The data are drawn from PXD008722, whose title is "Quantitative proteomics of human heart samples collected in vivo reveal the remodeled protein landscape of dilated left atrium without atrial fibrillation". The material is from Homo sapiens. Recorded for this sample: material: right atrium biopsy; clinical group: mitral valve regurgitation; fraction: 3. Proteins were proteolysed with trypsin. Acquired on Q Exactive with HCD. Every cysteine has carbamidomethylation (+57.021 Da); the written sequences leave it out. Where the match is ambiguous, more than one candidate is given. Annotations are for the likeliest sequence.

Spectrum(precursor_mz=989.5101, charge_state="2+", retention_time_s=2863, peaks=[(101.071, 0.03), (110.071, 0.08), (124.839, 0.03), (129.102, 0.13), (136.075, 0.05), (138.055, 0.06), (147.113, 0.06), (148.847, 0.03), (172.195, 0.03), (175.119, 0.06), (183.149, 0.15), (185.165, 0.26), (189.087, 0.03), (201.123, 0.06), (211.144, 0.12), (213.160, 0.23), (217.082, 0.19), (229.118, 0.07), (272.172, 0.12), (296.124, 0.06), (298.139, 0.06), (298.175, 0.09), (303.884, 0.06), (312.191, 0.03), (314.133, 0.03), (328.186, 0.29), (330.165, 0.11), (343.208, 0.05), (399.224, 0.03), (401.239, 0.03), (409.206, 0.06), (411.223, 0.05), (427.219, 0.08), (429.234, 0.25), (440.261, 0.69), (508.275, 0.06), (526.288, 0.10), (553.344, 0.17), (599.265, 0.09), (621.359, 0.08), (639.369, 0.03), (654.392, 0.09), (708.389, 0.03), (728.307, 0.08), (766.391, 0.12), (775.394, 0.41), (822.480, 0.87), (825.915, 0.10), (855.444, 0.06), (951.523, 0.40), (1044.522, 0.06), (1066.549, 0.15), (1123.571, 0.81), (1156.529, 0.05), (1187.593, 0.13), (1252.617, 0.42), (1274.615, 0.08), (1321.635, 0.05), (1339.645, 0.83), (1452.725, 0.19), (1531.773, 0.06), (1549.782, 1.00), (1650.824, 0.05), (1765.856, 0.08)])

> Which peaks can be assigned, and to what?
* 175.12 = y1 +R
* 272.17 = y2 +P
* 343.21 = y3 +A
* 440.26 = y4 +P
* 553.34 = y5 +L
* 654.39 = y6 +T
* 822.48 = y8 +PA
* 951.52 = y9 +E
* 1066.55 = y10 +D
* 1123.57 = y11 +G
* 1252.62 = y12 +E
* 1339.65 = y13 +S
* 1452.73 = y14 +L
* 1549.78 = y15 +P
* 775.39 = y15(2+)
* 1650.82 = y16 +T
* 825.92 = y16(2+)
* 1765.86 = y17 +D
* 213.16 = b2 +VL
* 328.19 = b3 +D
* 429.23 = b4 +T
* 526.29 = b5 +P
* 639.37 = b6 +L
* 855.44 = b8 +SE
* 1156.53 = b11 +GDE
* 1321.64 = y13-H2O
* 1531.77 = y15-H2O
* 766.39 = y15-H2O(2+)
* 411.22 = b4-H2O
* 508.28 = b5-H2O
* 621.36 = b6-H2O
* 708.39 = b7-H2O
* 185.17 = a2
* 401.24 = a4
* 183.15 = internal PL-CO
* 189.09 = internal DT-CO
* 201.12 = internal LS
* 211.14 = internal PL
* 217.08 = internal DT
* 229.12 = internal LD
* 296.12 = internal DTP-H2O
* 298.14 = internal EPA
* 298.18 = internal PLS
* 312.19 = internal TPL
* 314.13 = internal DTP
* 330.17 = internal LDT
* 399.22 = internal TPLS
* 427.22 = internal LDTP
* 599.27 = internal PLSEGD

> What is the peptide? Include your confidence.
1. VLDTPLSEGDEPATLPAPR	0.99

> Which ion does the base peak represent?
The peak at m/z 1549.782 is assigned to y15, which represents the last 15 residues (PLSEGDEPATLPAPR), charge 1+.

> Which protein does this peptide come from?
Isoform 2 of Spectrin beta chain, erythrocytic (SPTB, P11277-2), residues 2155 to 2173.

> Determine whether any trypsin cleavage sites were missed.
No, none.

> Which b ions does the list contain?
b2, b3, b4, b5, b6, b8 and b11.